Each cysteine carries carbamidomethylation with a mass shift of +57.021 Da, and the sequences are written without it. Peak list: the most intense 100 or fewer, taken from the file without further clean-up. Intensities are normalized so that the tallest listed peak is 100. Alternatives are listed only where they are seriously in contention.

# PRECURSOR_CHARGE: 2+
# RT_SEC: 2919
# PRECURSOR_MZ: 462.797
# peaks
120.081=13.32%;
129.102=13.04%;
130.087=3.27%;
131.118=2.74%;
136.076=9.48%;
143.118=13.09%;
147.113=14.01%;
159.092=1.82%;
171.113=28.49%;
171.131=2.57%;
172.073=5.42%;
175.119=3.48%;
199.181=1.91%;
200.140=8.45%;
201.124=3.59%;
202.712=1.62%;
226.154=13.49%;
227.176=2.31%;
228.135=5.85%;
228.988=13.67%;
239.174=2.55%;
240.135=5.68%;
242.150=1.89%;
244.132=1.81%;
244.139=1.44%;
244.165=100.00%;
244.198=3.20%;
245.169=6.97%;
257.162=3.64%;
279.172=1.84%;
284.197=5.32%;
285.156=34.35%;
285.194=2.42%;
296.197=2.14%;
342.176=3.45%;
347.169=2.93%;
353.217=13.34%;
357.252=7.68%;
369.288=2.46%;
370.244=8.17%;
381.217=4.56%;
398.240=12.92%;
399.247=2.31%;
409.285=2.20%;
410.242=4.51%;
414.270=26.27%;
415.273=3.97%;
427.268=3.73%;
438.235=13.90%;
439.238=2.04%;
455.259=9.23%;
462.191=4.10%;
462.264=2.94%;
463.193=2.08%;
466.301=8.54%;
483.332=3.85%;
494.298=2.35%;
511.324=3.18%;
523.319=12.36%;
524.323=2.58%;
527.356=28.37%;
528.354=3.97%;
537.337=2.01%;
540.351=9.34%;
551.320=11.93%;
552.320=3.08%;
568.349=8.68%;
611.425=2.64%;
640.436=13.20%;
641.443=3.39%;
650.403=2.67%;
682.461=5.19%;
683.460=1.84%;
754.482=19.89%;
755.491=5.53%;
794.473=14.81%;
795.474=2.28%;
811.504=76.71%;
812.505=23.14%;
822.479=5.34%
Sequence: IGNLLGLPK
P(correct): 0.99
Mods: none
Chemical formula: C43H77N11O11
Calculated mass: 923.5804 Da
Backbone bonds with an ion: 8 of 8
Observed mass: 923.579 Da
Peak labels:
244.165,y2
811.504,y8
285.156,b3
171.113,b2
527.356,y5
414.270,y4
812.505,y8 iso1
754.482,y7
794.473,y8-NH3
147.113,y1
226.154,y2-H2O
640.436,y6
143.118,a2
129.102,y1-H2O
398.240,b4
551.320,b6-NH3
540.351,a6
568.349,b6
200.140,internal-NL-CO
370.244,a4
357.252,y3
245.169,y2 iso1
228.135,internal-NL
755.491,y7 iso1
172.073,internal-GN
284.197,internal-LLG
381.217,b4-NH3
415.273,y4 iso1
483.332,a5
257.162,a3
641.443,y6 iso1
130.087,y1-NH3
511.324,b5
552.320,b6-NH3 iso1
494.298,b5-NH3
227.176,internal-LL
399.247,b4 iso1
795.474,y8-NH3 iso1
199.181,internal-LL-CO

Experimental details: Digestion: trypsin. Instrument = Orbitrap Exploris 480; fragmentation = HCD.